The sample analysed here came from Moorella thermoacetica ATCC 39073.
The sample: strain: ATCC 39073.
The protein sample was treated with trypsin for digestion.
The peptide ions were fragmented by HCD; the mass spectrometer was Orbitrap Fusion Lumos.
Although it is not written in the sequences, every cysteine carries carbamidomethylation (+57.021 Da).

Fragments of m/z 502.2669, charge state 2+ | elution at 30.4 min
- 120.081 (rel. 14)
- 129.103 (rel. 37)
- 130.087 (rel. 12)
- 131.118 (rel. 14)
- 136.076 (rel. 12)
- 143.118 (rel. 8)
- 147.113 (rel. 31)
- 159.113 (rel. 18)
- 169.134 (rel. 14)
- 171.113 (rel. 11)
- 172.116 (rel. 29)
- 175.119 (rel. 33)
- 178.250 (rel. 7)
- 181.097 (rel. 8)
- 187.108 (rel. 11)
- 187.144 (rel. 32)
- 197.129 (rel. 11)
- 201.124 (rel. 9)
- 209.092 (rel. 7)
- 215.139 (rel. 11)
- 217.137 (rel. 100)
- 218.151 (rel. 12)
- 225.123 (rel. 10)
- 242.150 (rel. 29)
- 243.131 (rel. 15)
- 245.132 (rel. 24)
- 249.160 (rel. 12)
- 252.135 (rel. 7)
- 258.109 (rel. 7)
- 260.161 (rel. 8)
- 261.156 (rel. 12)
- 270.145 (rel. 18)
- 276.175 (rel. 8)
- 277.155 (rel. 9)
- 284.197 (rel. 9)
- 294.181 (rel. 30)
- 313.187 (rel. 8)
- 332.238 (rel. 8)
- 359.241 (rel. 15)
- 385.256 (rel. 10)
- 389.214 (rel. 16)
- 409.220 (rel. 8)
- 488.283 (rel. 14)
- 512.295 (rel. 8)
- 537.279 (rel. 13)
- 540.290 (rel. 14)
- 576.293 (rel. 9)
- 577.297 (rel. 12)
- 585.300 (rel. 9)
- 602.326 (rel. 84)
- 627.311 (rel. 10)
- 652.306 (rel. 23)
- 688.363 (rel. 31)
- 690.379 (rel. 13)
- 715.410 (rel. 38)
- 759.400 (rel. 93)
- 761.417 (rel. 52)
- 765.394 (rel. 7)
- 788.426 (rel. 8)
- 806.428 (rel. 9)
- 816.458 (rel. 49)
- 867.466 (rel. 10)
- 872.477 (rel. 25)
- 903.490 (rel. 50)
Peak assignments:
* 217.14 = a2
* 759.40 = y8
* 129.10 = y1-H2O
* 147.11 = y1
* 688.36 = y7
* 242.15 = internal-LAG
* 872.48 = y9
* 245.13 = b2
* 389.21 = y4
* 130.09 = y1-NH3
* 261.16 = y2
* 258.11 = internal-AGE
Proposed peptides:
1. MLAGELGANK, probability 99%
Modified residues: none; Monoisotopic mass: 1002.5168 Da; Bond coverage: 6 of 9; Order taken from the database: G4-L6, G7-A8
Apparently also in the isolation window: VSTINEALR, charge 2, m/z 501.78; its peaks: y1 175.12, b2 187.11, y3 359.24, y4 488.28, y5 602.33, y6 715.41, y7 816.46, y8 903.49